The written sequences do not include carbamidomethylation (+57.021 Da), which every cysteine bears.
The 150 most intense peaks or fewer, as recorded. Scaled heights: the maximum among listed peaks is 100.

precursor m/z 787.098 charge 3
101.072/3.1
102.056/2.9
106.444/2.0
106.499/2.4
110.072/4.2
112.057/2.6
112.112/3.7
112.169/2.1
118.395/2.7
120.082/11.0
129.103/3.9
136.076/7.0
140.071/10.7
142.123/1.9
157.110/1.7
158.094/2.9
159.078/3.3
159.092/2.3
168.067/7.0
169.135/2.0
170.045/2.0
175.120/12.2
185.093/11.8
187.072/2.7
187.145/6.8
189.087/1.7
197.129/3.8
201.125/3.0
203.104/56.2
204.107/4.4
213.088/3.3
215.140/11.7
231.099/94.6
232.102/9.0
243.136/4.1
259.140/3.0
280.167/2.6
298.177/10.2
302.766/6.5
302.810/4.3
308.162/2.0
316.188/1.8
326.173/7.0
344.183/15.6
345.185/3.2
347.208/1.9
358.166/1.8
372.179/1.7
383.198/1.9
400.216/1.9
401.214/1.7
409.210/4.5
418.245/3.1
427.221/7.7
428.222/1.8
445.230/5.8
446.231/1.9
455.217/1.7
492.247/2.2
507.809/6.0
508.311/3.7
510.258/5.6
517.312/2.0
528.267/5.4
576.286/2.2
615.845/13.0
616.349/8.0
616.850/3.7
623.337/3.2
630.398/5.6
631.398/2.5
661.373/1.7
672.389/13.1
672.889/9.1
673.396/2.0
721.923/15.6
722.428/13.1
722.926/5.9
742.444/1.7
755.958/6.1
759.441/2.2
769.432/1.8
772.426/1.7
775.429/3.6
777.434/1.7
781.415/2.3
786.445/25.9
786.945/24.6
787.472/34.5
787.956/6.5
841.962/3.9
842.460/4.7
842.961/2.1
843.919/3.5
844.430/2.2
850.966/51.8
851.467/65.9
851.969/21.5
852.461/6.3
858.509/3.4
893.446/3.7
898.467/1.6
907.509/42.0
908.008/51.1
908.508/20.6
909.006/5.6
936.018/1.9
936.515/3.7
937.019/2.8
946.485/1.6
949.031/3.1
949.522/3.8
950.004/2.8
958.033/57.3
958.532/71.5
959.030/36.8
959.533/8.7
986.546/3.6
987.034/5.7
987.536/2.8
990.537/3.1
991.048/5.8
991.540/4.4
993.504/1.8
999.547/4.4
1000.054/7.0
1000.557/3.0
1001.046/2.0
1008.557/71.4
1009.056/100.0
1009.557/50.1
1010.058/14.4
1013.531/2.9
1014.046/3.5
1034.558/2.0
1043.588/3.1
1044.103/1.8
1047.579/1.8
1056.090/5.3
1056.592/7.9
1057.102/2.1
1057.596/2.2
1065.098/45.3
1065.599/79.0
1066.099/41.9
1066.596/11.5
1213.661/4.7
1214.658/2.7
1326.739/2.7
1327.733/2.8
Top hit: TELTTLEEVLSERVELVAATR [confident]
Chemical formula: C101H175N27O37
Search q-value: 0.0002
Precursor neutral mass: 2358.272 Da
Order not fixed by the main ion series: T1-E2, S11-E12, A19-T20
Ion assignments: imm(E) at 102.056 | y(1)-H2O at 157.110 | y(1)-NH3 at 158.094 | y(1) at 175.120 | int LT-CO at 187.145 | int LT-H2O at 197.129 | int LS at 201.125 | a(2) at 203.104 | a(2) isotope at 204.107 | b(2)-H2O at 213.088 | int LT at 215.140 | b(2) at 231.099 | b(2) isotope at 232.102 | int EL at 243.136 | y(2)-NH3 at 259.140 | a(3) at 316.188 | b(3)-H2O at 326.173 | b(3) at 344.183 | b(3) isotope at 345.185 | y(3) at 347.208 | int EEV at 358.166 | int LEE at 372.179 | y(4)-NH3 at 401.214 | y(4) at 418.245 | b(4)-H2O at 427.221 | b(4)-H2O isotope at 428.222 | b(4) at 445.230 | b(4) isotope at 446.231 | y(9)++ at 507.809 | y(9)++ isotope at 508.311 | y(5) at 517.312 | b(5)-H2O at 528.267 | y(11)++ at 615.845 | y(11)++ isotope at 616.349 | y(11)++ 2nd isotope at 616.850 | y(6) at 630.398 | y(6) isotope at 631.398 | y(12)++ at 672.389 | y(12)++ isotope at 672.889 | y(12)++ 2nd isotope at 673.396 | y(13)++ at 721.923 | y(13)++ isotope at 722.428 | y(13)++ 2nd isotope at 722.926 | y(7) at 759.441 | y(14)-H2O++ at 777.434 | y(15)-H2O++ at 841.962 | y(15)-NH3++ at 842.460 | y(15)-NH3++ isotope at 842.961 | y(15)++ at 850.966 | y(15)++ isotope at 851.467 | y(15)++ 2nd isotope at 851.969 | y(8) at 858.509 | y(16)++ at 907.509 | y(16)++ isotope at 908.008 | y(16)++ 2nd isotope at 908.508 | y(16)++ 3rd isotope at 909.006 | y(17)-H2O++ at 949.031 | y(17)++ at 958.033 | y(17)++ isotope at 958.532 | y(17)++ 2nd isotope at 959.030 | y(17)++ 3rd isotope at 959.533 | y(18)-H2O++ at 999.547 | y(18)-H2O++ isotope at 1000.054 | y(18)-H2O++ 2nd isotope at 1000.557 | y(18)++ at 1008.557 | y(18)++ isotope at 1009.056 | y(18)++ 2nd isotope at 1009.557 | y(18)++ 3rd isotope at 1010.058 | y(19)-H2O++ at 1056.090 | y(19)-NH3++ at 1056.592 | y(19)-NH3++ isotope at 1057.102 | y(19)-NH3++ 2nd isotope at 1057.596 | y(19)++ at 1065.098 | y(19)++ isotope at 1065.599 | y(19)++ 2nd isotope at 1066.099 | y(19)++ 3rd isotope at 1066.596 | y(11)-NH3 at 1213.661 | y(11)-NH3 isotope at 1214.658 | y(12)-NH3 at 1326.739 | y(12)-NH3 isotope at 1327.733

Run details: Species listed for the study: Mus musculus and Rattus norvegicus. Protein cleavage by trypsin. Precursor fragmentation: HCD.